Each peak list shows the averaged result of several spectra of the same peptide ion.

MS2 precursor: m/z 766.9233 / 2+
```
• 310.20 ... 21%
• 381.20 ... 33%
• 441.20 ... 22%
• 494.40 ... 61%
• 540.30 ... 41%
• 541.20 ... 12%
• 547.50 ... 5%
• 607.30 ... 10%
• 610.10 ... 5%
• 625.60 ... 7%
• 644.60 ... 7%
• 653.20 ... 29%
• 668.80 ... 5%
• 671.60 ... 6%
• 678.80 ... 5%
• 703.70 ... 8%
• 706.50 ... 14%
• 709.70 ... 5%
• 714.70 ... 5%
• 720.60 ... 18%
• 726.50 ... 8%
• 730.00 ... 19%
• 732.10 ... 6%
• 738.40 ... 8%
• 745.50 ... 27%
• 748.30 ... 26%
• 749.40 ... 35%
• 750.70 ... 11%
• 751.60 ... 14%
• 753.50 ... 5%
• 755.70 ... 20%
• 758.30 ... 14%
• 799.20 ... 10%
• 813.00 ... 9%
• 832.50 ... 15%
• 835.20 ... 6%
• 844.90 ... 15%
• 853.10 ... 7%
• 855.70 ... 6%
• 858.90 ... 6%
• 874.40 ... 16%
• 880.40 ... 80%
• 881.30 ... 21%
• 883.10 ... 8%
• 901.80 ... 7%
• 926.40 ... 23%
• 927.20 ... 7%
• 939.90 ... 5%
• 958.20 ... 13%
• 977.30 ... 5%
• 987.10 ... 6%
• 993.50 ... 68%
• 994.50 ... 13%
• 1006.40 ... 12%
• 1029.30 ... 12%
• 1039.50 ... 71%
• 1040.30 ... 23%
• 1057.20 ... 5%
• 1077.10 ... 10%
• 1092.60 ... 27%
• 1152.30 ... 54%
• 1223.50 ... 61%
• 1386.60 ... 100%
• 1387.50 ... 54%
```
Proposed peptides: {"Q(pyro)SLEVIC(cam)LLLAYK": "high"}
PTMs: cyclisation to pyroglutamate on Q1 and carbamidomethylation on C7
Molecular formula: C71H117N15O20S
Theoretical neutral mass: 1531.8320 Da
Explained intensity: 61%
Assigned peaks: 310.20 = y2, 381.20 = y3, 441.20 = b4, 494.40 = y4, 540.30 = b5, 541.20 = b5 M+1, 607.30 = y5, 653.20 = b6, 720.60 = y6, 880.40 = y7, 881.30 = y7 M+1, 926.40 = b8, 993.50 = y8, 994.50 = y8 M+1, 1039.50 = b9, 1040.30 = b9 M+1, 1092.60 = y9, 1223.50 = b11, 1386.60 = b12, 1387.50 = b12 M+1

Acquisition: Taxonomy: Schizosaccharomyces pombe. Fragmentation was done with CID. Expect fragment mass errors of up to 0.5 m/z.